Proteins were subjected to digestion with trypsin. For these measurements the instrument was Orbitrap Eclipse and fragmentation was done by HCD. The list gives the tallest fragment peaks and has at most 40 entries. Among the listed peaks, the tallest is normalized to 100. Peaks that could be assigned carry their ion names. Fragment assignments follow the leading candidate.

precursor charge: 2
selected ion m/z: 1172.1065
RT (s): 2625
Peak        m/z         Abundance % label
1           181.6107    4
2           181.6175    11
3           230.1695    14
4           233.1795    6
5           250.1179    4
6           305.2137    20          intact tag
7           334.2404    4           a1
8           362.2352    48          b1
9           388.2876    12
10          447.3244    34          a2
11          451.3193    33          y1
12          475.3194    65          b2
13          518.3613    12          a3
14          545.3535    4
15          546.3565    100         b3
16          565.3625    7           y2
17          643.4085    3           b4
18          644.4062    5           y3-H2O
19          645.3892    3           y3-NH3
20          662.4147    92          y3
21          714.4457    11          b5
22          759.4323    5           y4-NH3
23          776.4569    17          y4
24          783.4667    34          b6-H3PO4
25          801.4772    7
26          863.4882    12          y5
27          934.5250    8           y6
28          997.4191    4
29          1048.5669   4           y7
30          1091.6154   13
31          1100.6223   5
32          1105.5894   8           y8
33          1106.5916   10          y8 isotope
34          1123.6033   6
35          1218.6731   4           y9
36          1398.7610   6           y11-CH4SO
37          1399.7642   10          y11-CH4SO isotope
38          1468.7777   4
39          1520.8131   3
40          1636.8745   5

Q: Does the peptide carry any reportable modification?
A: Yes. What should be reported: a TMTpro tag on the N-terminus, phosphorylation on S6, oxidation on M8 and a TMTpro tag on K17.

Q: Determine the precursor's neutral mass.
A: A neutral mass of 2342.198 Da follows from (m/z − 1.00728) × 2.

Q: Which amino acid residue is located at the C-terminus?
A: Lysine, K.

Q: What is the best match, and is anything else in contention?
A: (+304.21)-GIAPAS(+79.97)PM(+15.99)LGNASNPNK(+304.21) (very high, 99%)

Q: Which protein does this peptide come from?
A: MAP/microtubule affinity-regulating kinase 3 (MARK3, P27448), residues 464 to 480.

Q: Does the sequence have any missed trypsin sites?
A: Missed cleavages: none.

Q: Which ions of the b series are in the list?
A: b1, b2, b3, b4 and b5.

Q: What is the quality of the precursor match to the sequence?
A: That is an error of +1.4 ppm, since the calculated m/z is 1172.1048.